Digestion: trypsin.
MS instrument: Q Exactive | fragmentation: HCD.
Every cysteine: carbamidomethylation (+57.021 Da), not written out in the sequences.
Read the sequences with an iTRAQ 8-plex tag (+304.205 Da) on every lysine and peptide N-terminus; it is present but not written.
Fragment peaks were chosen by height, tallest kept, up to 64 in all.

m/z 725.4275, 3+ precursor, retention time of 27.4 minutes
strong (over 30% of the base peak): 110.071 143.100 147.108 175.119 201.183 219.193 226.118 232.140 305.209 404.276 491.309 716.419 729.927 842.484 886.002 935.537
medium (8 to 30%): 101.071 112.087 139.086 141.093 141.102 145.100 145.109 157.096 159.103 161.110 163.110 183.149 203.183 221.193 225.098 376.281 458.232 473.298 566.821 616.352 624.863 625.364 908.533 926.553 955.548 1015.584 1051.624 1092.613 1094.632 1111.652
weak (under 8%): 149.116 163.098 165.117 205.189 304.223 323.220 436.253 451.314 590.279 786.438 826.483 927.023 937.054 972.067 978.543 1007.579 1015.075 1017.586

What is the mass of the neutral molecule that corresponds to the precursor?
The calculation (m/z − 1.00728) × 3 returns 2173.261 Da.

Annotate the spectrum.
y1 +R at 175.119, y2 +G at 232.140, y4 +PE at 458.232, y7 +IVR at 826.483, y10 +SVV at 1111.652, y11^2+ +H at 624.863, y13^2+ +PI at 729.927, y15^2+ +PQ at 842.484, y16^2+ +S at 886.002, b1 +V at 404.276, b2 +S at 491.309, b4 +PQ at 716.419, b6 +PI at 926.553, b9^2+ +HSV at 625.364, b15^2+ at 972.067, y9-17 at 1007.579, y10-17 at 1094.632, b2-18 at 473.298, b6-18 at 908.533, b8-18^2+ at 566.821, b9-18^2+ at 616.352, a1 at 376.281, internal HS at 225.098, internal PQ at 226.118, internal PQPI at 436.253, imm(Q) at 101.071, imm(H) at 110.071, imm(R-17) at 112.087, tag ion at 305.209

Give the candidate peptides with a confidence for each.
VSPQPIHSVVIVRPEGR
Estimated confidence: 0.99

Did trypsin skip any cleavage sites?
None present.

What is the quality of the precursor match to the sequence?
The calculated m/z comes out at 725.4286, for an error of -1.4 ppm.

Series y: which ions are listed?
y1, y2, y4, y7, y10, y11, y13, y15 and y16.

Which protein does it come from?
DUF1015 domain-containing protein (PCOR1329_LOCUS35177, A0ABN9T3D8, Prorocentrum cordatum), residues 330 to 346; number of other genes with the same peptide: 1.